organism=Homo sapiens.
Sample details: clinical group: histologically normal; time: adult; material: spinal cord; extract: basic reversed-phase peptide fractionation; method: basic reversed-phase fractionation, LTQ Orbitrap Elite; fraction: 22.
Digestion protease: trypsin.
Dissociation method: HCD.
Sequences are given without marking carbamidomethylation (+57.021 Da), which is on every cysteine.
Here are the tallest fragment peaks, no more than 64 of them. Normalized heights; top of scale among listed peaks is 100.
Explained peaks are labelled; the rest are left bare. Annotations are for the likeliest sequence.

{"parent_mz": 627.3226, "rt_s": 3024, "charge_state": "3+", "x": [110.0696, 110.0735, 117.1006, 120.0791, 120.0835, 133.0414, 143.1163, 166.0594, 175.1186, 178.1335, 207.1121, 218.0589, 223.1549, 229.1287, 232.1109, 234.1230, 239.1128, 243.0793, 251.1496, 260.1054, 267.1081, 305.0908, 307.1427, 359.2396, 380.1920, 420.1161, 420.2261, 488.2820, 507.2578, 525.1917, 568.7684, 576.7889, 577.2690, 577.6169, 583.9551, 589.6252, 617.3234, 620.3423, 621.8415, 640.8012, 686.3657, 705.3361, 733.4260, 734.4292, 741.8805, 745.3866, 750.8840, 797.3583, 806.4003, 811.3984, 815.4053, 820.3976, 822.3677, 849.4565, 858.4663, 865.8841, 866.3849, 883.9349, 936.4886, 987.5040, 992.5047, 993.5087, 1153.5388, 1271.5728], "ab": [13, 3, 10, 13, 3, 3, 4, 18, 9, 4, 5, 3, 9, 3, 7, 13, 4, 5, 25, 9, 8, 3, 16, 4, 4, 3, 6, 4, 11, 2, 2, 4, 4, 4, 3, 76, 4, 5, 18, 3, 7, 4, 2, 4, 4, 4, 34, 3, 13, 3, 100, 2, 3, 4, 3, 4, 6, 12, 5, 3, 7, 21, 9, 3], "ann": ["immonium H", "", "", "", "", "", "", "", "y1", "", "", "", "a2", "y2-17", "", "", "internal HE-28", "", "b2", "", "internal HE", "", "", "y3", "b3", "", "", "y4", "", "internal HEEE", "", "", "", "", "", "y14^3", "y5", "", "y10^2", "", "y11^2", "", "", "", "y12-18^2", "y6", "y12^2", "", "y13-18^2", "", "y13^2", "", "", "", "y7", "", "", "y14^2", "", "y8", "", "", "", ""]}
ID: IHEEEVRELQEQ(deam)LAR (0.99)
Formula: C79H130N24O29
Calculated monoisotopic mass: 1878.9436 Da
Bonds covered: 12 of 14
Protein match: Glial fibrillary acidic protein (GFAP, P14136)
Protein's organism: Homo sapiens
Order not shown by the fragments: V6-R7, L13-A14